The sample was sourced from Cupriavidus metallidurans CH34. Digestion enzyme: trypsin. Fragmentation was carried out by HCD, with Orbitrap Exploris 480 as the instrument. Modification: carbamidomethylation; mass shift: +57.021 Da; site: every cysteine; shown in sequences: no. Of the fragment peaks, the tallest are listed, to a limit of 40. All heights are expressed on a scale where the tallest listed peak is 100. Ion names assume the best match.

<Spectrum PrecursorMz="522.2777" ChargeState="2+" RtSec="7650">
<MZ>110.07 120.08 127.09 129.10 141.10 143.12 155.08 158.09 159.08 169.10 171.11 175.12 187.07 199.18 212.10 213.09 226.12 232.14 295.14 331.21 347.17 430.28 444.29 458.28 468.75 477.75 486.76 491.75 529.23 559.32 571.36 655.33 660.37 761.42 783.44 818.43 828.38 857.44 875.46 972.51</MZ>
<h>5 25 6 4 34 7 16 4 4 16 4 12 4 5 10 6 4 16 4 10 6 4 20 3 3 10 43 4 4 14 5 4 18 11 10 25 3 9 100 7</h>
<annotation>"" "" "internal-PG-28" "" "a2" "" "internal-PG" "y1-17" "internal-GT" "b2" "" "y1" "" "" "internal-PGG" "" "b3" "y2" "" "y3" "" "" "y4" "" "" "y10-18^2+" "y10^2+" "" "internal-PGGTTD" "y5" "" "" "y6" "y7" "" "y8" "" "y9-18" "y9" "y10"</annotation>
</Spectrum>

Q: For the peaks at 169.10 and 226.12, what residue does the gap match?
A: The match is glycine (G): gap 57.02, residue mass 57.02.

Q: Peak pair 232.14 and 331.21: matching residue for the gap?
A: The separation is 99.07, consistent with valine (V) at residue mass 99.07.

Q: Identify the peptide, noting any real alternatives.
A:
1. APGGTTDIVGR: 99%

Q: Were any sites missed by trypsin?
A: No missed sites.

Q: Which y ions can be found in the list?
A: y1, y2, y3, y4, y5, y6, y7, y8, y9 and y10.